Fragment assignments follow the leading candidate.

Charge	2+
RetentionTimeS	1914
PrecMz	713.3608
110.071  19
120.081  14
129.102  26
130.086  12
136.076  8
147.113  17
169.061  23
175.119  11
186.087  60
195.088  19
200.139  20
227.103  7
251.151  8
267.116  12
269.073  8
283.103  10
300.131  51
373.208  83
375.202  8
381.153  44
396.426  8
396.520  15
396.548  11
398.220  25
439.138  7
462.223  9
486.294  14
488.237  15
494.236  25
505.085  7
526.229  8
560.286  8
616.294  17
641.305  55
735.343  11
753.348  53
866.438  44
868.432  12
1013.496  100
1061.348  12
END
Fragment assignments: {"147.113": "y1", "373.208": "y3", "488.237": "y4", "616.294": "y5", "753.348": "y6", "866.438": "y7", "1013.496": "y8", "186.087": "b2", "300.131": "b3", "560.286": "b5", "129.102": "y1-H2O", "130.086": "y1-NH3", "735.343": "y6-H2O", "169.061": "b2-NH3", "283.103": "b3-NH3", "227.103": "internal-PE", "251.151": "internal-IH", "375.202": "internal-NIF", "381.153": "internal-HQD", "398.220": "internal-FIH", "494.236": "internal-IHQD", "110.071": "H immonium", "120.081": "F immonium"}
Proposed peptide: GQNIFIHQDPEK
Reliability: 99%
Explained intensity: 74% | Bonds covered: 9 of 11

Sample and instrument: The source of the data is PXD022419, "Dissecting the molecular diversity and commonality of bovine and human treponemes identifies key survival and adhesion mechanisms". The digestion used trypsin. The peptides were measured on Q Exactive.